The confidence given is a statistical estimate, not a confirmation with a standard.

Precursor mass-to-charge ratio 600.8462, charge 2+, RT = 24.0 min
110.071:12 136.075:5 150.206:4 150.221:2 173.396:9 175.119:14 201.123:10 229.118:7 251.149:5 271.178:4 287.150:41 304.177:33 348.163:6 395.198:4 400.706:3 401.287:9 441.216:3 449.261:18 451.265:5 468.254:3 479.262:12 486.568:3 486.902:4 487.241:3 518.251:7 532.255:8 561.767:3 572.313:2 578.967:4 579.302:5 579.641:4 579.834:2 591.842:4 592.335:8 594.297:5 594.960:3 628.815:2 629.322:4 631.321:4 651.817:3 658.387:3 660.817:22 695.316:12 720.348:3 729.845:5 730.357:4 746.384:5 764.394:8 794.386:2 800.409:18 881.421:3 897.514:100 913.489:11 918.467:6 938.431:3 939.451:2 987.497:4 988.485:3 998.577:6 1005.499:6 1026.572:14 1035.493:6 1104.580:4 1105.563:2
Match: FRPAAAGEIIR
Est. probability: 0.99
Could also be: n/a
Modifications: none
Precursor error: +0.3 ppm
Bond coverage: 5 of 10
Taxon: Ferrimicrobium acidiphilum
Measured neutral mass: 1199.678 Da
Explained peaks: 175.119 y1, 271.178 y2-NH3, 287.150 b2-NH3, 304.177 b2, 400.706 b8^2, 401.287 y3, 449.261 y9^2, 591.842 precursor-H2O^2, 592.335 precursor-NH3^2, 658.387 y6, 800.409 b8, 897.514 y9, 913.489 b9, 998.577 a10, 1026.572 b10
Probable co-eluting peptide: DILHPTSPGSVYHM(ox)TK, 3+, precursor 600.30. Ions: 229.118 b2, 395.198 y3, 479.262 b4, 532.255 y4, 695.316 y5, 764.394 b7, 794.386 y6, 881.421 y7, 918.467 b9, 1005.499 b10, 1035.493 y9

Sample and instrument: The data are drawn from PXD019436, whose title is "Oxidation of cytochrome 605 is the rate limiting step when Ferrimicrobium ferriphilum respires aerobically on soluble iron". Sample: Ferrimicrobium acidiphilum DSM 19497. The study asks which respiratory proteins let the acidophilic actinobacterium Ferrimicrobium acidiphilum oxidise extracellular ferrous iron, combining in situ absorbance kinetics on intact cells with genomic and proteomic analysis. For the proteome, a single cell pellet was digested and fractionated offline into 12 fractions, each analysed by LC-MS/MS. Enzyme: trypsin. The instrument in this experiment was Orbitrap Fusion; ions were fragmented by HCD.